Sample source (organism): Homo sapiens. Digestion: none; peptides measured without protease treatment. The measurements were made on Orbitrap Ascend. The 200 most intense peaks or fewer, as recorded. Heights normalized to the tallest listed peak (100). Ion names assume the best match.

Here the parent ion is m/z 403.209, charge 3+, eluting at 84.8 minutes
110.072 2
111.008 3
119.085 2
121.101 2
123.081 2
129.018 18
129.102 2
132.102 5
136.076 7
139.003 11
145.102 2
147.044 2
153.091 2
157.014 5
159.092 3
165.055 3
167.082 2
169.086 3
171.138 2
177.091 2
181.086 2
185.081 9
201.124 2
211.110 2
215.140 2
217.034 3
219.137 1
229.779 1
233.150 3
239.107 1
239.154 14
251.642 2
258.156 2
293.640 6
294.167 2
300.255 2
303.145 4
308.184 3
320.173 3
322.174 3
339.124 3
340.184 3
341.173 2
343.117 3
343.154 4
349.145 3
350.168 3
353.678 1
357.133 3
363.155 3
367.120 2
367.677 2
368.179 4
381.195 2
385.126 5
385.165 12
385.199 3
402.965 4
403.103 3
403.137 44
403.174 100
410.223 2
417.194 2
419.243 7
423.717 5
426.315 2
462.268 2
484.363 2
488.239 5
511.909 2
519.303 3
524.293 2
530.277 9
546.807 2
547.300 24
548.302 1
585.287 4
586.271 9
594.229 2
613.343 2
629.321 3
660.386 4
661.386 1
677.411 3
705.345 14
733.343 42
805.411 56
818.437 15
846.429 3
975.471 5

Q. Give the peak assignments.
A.
132.10: y1
233.15: y2
294.17: b2
586.27: b4
293.64: b4²⁺
733.34: b5
846.43: b6
423.72: b6²⁺
975.47: b7
488.24: b7²⁺
215.14: y2-H2O
705.35: a5
818.44: a6
110.07: imm(H)
136.08: imm(Y)

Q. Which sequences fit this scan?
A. HRYEFLETL
Estimated probability: 0.99
Runners-up: none close